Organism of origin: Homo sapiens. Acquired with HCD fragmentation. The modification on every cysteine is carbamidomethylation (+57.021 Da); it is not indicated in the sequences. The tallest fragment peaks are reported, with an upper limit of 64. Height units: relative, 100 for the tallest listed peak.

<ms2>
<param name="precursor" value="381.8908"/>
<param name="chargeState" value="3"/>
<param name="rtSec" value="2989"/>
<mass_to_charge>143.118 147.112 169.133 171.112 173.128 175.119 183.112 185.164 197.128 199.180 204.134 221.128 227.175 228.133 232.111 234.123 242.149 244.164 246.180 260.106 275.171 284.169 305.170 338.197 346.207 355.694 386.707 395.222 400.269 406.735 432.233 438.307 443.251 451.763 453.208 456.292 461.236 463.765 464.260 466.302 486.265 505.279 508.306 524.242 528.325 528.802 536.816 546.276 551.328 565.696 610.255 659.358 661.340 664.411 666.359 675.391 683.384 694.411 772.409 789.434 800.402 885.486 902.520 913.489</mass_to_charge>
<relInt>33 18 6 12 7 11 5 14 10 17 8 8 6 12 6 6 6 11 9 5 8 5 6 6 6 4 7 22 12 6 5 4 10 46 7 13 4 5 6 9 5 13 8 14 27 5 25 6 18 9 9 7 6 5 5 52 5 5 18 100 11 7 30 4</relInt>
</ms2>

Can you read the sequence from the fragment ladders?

The neutral mass calculated from the precursor m/z 381.8908 and charge 3+ is 1142.651 Da.

y fragments, read from the C-terminus, starting with one water and one proton (19.018):
y1 147.112: +128.094 = K
y2 244.164: +97.052 = P
y3 400.269: +156.105 = R
y4 528.325: +128.056 = Q
y5 675.391: +147.066 = F
y6 789.434: +114.043 = N
y7 902.520: +113.086 = L/I
Going from the last y ion to the whole peptide (MH+): 241.14 = a gap, perhaps L/I + Q

So far the sequence reads [241.14 Da]LNFQRPK, with masses in place of the unread parts. Read L as L or I.

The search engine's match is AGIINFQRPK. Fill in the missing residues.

AGI accounts for the 241.14 gap (calc. 241.143).
Peptide mass: 1142.656 Da (calculated).

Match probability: 0.90
Matched peaks: 147.11 y1; 244.16 y2; 400.27 y3; 528.33 y4; 675.39 y5; 338.20 y5++; 789.43 y6; 395.22 y6++; 902.52 y7; 451.76 y7++; 508.31 y8++; 536.82 y9++; 242.15 b3; 772.41 y6-NH3; 386.71 y6-NH3++; 885.49 y7-NH3; 443.25 y7-NH3++; 143.12 internal GI-CO; 171.11 internal GI; 199.18 internal II-CO; 227.18 internal II; 228.13 internal IN; 432.23 internal FQR; 546.28 internal NFQR